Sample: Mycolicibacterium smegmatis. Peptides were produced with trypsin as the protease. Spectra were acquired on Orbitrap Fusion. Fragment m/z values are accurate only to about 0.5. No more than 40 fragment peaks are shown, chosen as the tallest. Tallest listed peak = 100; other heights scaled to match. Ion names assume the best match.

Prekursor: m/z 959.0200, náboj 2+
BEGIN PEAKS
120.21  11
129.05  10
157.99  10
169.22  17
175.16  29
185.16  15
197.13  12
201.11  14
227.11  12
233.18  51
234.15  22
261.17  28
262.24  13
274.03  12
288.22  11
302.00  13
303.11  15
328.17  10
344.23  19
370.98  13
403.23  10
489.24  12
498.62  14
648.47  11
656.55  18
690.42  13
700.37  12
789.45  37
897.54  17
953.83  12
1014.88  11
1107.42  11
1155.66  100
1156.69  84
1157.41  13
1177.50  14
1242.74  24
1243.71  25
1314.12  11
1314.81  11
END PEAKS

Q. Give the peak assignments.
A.
- 175.16: y1
- 288.22: y2
- 690.42: y6
- 789.45: y7
- 1155.66: y11
- 1242.74: y12
- 261.17: b2
- 489.24: b4
- 648.47: y13-H2O++
- 233.18: a2
- 1156.69: y11 iso1

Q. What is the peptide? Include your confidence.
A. FILDDASPVAVVTTAELR (0.99)